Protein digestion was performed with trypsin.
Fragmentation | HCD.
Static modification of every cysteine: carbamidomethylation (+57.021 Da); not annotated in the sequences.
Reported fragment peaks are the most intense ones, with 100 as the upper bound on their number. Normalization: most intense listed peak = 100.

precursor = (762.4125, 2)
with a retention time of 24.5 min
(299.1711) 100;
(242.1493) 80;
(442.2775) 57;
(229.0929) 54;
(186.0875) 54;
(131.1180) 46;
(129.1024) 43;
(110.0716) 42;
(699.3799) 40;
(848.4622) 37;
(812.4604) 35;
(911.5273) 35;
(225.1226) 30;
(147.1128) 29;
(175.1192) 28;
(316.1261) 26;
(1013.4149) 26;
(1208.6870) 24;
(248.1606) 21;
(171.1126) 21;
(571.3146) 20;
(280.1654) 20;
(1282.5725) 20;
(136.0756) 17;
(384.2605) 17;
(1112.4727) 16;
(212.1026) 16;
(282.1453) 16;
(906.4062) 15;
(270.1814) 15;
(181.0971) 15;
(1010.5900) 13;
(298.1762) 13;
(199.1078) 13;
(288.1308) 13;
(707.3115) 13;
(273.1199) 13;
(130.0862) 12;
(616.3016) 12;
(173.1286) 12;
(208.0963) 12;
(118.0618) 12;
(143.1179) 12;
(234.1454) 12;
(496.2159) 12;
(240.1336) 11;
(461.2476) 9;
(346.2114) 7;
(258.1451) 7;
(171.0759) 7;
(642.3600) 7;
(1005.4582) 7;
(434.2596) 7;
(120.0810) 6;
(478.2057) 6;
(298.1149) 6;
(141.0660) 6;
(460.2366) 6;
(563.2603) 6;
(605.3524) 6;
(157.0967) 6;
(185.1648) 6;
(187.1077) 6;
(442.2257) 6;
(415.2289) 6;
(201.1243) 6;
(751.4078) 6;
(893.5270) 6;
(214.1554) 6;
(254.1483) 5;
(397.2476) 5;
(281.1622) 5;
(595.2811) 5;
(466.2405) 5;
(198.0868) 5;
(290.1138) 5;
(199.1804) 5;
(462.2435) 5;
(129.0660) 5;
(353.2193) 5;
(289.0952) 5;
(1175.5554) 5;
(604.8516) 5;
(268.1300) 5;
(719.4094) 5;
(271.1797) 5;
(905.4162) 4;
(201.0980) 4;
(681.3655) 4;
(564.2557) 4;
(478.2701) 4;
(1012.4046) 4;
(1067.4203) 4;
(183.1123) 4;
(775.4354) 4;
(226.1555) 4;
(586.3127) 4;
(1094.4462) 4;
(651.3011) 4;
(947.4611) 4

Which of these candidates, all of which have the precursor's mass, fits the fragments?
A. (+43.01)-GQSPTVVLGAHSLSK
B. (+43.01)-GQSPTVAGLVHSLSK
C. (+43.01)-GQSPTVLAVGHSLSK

A: (+43.01)-GQSPTVVLGAHSLSK. Matches (b and y ions) = 13 for A, 10 for B and 10 for C.

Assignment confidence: 99%
Ion assignments: H immonium 110.0716, y1-H2O 129.1024, y1-NH3 130.0862, y1 147.1128, a2 201.0980, b2 229.0929, y2 234.1454, int LGA 242.1493, int VLG 270.1814, int PTV-H2O 280.1654, a3 288.1308, b3-H2O 298.1149, int PTV 298.1762, b3 316.1261, y4 434.2596, b5-H2O 496.2159, y5 571.3146, b6-H2O 595.2811, y12++ 604.8516, y12++ M+1 605.3524, y6 642.3600, y7-H2O 681.3655, y7 699.3799, y8 812.4604, y9-H2O 893.5270, y9 911.5273, y10 1010.5900, y12 1208.6870